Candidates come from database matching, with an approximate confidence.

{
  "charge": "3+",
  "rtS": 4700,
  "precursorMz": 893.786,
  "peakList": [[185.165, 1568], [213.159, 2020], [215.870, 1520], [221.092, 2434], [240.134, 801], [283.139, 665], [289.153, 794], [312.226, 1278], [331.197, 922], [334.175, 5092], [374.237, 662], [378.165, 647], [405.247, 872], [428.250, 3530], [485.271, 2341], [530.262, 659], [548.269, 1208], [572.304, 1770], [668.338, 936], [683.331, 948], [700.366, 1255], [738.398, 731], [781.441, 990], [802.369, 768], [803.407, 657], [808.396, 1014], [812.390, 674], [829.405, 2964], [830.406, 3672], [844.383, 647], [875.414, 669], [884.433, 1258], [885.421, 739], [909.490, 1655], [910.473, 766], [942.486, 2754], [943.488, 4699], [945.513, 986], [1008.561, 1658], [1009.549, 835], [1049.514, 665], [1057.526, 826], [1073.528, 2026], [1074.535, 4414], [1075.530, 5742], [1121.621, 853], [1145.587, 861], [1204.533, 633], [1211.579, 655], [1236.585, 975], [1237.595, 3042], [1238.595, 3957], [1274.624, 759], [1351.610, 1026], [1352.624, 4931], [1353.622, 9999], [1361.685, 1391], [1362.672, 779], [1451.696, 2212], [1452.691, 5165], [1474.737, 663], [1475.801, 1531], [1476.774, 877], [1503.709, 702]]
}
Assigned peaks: 668.338 = y5, 781.441 = y6, 909.490 = y7, 1008.561 = y8, 1121.621 = y9, 1475.801 = y12, 738.398 = y12^2+, 1211.579 = y20^2+, 1204.533 = b10, 240.134 = b2-18
Proposed sequence: EKPEEESFVEPAWLVQLQHVER
Estimated probability: 90%
PTMs: none
Species: Mus musculus
Precursor neutral mass: 2678.336 Da
Stretches of unproven order: E1-K2, P3-E10, P11-W13, Q18-R22

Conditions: The analysed material came from Mus musculus. Recorded for this sample: strain: C57BL/6; material: jejunum enterocytes. The proteins had been digested by trypsin. Fragmented by HCD.